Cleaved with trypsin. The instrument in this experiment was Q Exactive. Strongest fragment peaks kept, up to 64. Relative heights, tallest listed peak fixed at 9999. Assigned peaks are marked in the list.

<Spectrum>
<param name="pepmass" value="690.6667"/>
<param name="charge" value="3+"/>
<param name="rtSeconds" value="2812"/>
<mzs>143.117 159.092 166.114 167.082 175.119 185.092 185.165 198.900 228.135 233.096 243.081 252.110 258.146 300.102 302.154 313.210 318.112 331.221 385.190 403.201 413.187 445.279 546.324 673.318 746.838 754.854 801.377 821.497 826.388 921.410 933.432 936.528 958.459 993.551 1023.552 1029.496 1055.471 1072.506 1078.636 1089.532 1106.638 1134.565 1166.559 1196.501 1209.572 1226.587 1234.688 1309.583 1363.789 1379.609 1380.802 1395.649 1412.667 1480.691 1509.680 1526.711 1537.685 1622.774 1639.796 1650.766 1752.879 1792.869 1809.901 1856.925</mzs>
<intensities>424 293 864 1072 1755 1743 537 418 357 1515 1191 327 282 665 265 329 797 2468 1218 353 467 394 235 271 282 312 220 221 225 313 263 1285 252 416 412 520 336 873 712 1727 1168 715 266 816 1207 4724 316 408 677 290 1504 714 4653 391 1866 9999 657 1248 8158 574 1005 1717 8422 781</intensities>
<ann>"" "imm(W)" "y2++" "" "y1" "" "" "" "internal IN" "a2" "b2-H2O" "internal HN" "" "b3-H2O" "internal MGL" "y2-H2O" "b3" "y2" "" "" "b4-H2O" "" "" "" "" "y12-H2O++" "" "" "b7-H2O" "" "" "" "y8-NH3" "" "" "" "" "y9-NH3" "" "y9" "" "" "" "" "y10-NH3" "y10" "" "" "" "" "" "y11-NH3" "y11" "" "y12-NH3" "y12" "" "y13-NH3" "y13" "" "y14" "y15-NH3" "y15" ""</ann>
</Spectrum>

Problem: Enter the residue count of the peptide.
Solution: Peptide length = 17 residues.

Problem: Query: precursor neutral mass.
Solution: A neutral mass of 2068.978 Da follows from (m/z − 1.00728) × 3.

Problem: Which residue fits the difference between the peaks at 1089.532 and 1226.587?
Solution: For a gap of 137.055, the match is histidine (H), with residue mass 137.059.

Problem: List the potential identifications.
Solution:
#1 EMGLINWHNSAEEIDRR (prob. 99%)

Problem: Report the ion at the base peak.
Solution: The signal at m/z 1526.711 corresponds to y12, namely the last 12 residues (NWHNSAEEIDRR), charge 1+.

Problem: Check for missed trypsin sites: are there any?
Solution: Yes, 1; the enzyme did not cut after R16.

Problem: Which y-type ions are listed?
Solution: y1, y2, y9, y10, y11, y12, y13, y14 and y15.